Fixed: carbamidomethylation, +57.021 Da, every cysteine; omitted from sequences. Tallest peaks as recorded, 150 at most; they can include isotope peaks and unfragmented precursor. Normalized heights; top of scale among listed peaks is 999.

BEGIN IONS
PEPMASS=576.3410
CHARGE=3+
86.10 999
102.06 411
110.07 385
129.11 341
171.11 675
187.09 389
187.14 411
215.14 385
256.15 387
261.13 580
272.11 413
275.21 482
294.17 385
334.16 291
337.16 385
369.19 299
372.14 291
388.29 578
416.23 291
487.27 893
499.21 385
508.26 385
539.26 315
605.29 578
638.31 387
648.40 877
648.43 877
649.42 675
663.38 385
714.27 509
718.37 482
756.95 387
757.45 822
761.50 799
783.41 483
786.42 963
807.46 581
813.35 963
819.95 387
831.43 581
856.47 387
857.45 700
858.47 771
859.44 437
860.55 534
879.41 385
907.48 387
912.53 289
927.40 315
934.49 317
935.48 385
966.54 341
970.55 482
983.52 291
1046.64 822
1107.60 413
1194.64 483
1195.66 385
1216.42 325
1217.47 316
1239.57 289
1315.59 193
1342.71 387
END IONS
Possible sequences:
1) LTGPALQWVIPYIKK, 99%
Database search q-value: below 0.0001
Observed mass: 1726.001 Da
Ions assigned: imm(L/I) (86.10), b2 (215.14), y2 (275.21), y3 (388.29), y5 (648.40), b7-H2O (663.38), y13(2+) (756.95), y6 (761.50), y14(2+) (807.46), y7 (860.55), b9 (966.54), y8 (1046.64)

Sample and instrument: The material is from Homo sapiens. The digestion used trypsin. Measurements were performed with TripleTOF 5600 as the instrument.